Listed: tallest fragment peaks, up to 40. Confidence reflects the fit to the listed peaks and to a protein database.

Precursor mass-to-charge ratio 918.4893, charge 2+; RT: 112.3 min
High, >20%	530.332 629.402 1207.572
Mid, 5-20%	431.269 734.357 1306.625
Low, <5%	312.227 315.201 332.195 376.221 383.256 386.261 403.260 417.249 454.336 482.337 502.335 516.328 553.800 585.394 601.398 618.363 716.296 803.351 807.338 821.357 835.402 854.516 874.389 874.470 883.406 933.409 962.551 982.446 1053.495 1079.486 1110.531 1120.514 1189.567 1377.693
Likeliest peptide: VVLFAVPGAFTPTC(+57.02)TQK
Confidence: confident, 99%
Modified residues: carbamidomethylation on C14
Molecular formula: C85H134N20O23S
Monoisotopic mass: 1834.9651 Da
Error: -0.6 ppm
Share of listed intensity explained: 76%
Bonds covered: 10 of 16
Precursor neutral mass: 1834.964 Da
Order not shown by the fragments: V1-L3, P12-C14, T15-K17
Explained peaks: y11 = 1207.572, b6 = 629.402, b5 = 530.332, y6 = 734.357, internal VLFA = 431.269, y12 = 1306.625, y7 = 835.402, y11-H2O = 1189.567, y10 = 1110.531, y13 = 1377.693, internal LFA = 332.195, b9 = 854.516, y9 = 1053.495, b3 = 312.227, y3 = 376.221

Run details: Experimental condition: organism: Hordeum vulgare; strain: Golden Promise; material: embryo; extract: phosphopeptide enrichment (HAMMOC, titania). Protease for the digest: trypsin. Spectrometer: TripleTOF 5600.